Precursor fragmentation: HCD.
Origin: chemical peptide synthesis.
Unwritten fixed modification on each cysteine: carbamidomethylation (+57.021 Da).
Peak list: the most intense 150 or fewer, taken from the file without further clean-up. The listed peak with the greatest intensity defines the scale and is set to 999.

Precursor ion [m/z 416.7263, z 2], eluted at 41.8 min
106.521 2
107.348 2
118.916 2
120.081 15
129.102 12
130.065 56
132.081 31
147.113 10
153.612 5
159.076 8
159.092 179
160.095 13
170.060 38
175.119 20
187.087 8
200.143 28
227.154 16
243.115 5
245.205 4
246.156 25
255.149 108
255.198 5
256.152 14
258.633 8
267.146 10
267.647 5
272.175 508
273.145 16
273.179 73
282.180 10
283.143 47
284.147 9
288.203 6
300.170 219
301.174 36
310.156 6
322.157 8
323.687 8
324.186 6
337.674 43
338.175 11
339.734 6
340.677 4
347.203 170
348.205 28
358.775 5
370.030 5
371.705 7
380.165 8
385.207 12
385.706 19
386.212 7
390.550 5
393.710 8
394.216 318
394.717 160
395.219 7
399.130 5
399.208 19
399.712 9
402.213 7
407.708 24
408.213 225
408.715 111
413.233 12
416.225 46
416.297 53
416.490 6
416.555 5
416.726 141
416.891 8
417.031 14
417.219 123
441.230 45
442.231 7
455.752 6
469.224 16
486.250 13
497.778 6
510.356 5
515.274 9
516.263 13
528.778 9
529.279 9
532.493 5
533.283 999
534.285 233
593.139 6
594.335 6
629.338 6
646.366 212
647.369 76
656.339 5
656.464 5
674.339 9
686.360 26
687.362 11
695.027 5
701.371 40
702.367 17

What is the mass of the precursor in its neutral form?
831.438 Da, calculated as (m/z − 1.00728) × 2.

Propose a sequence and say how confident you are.
WLWTAR
Probability: 99%

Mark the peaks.
159.092 imm. W; 160.095 imm. W M+1; 175.119 y1; 246.156 y2; 258.633 y4-NH3²⁺; 267.146 y4²⁺; 267.647 y4²⁺ M+1; 272.175 a2; 273.179 a2 M+1; 300.170 b2; 301.174 b2 M+1; 323.687 y5²⁺; 324.186 y5²⁺ M+1; 347.203 y3; 348.205 y3 M+1; 408.213 precursor-NH3²⁺; 408.715 precursor-NH3²⁺ M+1; 416.726 precursor²⁺; 486.250 b3; 515.274 y4-H2O; 533.283 y4; 534.285 y4 M+1; 629.338 y5-NH3; 646.366 y5; 647.369 y5 M+1